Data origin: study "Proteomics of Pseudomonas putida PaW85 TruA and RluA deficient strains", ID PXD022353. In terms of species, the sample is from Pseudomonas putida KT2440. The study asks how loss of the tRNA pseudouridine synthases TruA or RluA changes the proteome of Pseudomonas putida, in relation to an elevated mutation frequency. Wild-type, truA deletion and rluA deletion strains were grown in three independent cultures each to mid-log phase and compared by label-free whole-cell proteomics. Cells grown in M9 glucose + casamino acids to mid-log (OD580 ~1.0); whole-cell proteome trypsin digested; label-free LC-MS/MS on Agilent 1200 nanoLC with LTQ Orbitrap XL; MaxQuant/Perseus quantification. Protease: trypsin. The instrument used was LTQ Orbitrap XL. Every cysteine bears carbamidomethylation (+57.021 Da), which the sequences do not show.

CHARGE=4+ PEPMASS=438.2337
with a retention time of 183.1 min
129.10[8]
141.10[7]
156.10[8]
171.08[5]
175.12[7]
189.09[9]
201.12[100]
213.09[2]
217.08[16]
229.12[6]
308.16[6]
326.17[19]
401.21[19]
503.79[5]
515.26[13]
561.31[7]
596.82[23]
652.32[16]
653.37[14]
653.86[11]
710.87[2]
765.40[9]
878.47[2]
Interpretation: DITDLADKLLHNPER
Assignment confidence: 0.99
Alternative assignments: none in contention
Modified residues: none; Formula: C75H124N22O26; Cleavages seen: 12 of 14; Protein: ATP-dependent RNA helicase RhlE (rhlE, Q88D48); Taxon: Pseudomonas putida; Neutral mass: 1748.906 Da; Order not shown by the fragments: D1-I2, P13-E14
Explained peaks:
175.12 → y1
189.09 → internal TD-CO
201.12 → a2
217.08 → internal TD
229.12 → b2
401.21 → y3
503.79 → y8 2+
515.26 → y4
561.31 → y9 2+
596.82 → y10 2+
652.32 → y5
653.37 → y11 2+
710.87 → y12 2+
765.40 → y6
878.47 → y7